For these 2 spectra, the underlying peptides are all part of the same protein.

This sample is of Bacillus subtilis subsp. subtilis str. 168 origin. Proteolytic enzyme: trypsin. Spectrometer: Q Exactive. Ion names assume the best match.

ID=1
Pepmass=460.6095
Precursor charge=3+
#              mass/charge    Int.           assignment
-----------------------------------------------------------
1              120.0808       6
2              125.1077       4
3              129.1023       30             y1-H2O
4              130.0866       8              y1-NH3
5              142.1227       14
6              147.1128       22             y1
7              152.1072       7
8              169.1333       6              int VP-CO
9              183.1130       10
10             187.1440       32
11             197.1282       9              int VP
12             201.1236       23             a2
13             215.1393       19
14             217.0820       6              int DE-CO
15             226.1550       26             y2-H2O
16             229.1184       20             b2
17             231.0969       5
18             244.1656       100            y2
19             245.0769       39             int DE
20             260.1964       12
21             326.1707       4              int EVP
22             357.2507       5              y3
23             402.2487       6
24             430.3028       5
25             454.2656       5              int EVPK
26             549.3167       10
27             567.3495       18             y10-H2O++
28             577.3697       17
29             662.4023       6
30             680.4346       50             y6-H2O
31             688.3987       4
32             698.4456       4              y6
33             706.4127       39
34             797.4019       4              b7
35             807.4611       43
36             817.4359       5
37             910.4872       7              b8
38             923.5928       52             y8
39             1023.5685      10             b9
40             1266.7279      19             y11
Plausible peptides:
1) IDEVPKDILIPK - 99%

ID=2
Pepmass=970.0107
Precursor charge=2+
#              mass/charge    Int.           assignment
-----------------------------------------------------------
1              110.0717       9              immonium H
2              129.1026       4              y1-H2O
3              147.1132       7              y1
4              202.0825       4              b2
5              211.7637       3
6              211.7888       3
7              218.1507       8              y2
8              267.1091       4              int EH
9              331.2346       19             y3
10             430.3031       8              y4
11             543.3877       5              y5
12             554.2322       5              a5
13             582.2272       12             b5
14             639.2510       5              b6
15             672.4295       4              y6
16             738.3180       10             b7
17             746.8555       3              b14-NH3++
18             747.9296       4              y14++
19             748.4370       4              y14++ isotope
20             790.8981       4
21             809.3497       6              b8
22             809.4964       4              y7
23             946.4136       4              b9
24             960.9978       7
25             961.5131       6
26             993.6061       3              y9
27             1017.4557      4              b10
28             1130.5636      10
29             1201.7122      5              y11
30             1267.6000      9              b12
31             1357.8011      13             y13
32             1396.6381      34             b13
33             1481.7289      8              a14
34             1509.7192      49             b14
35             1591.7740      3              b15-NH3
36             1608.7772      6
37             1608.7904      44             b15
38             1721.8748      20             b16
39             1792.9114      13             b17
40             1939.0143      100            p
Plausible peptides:
1) SNNEHGVAHAIHELVLAK - 99%

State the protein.
Putative phosphatase YxeH (yxeH, P54947).

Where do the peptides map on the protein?
IDEVPKDILIPK (141-152), SNNEHGVAHAIHELVLAK (253-270).

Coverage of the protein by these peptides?
They cover 11% of the protein, 30 of its 270 residues.